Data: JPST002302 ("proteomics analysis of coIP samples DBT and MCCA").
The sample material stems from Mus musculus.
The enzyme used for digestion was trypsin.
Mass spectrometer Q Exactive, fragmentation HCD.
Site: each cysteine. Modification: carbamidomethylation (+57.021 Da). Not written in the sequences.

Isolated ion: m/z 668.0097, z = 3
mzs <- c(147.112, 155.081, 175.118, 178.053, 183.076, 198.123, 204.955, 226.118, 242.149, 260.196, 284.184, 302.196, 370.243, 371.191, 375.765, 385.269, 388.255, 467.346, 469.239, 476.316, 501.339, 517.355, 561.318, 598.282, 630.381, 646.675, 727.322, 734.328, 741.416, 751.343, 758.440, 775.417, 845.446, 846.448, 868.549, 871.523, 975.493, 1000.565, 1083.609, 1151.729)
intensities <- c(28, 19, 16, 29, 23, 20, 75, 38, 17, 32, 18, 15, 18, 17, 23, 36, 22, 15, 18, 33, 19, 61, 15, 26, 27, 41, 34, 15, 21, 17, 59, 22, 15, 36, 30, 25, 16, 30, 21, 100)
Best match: (+26)-AQKDEEKM(ox)EIQEIQLK (confidence 90%)
Mods: an acetaldehyde adduct on the N-terminus and oxidation on M8
Theoretical neutral mass: 2001.0089 Da
Precursor error: -0.8 ppm
Protein match: Tropomyosin alpha-1 chain (Tpm1, P58771)
Protein positions: 134-149
Residues the ladder does not order: A1-Q2, K3-D4, K7-M8
Assigned peaks: 147.112 is y1, 260.196 is y2, 388.255 is y3, 501.339 is y4, 630.381 is y5, 758.440 is y6, 871.523 is y7, 1000.565 is y8, 226.118 is b2, 469.239 is b4, 598.282 is b5, 727.322 is b6, 751.343 is b12++, 370.243 is y3-H2O, 741.416 is y6-NH3, 1083.609 is y9-CH4SO, 198.123 is a2, 646.675 is parent-CH4SO+++, 371.191 is EIQ internal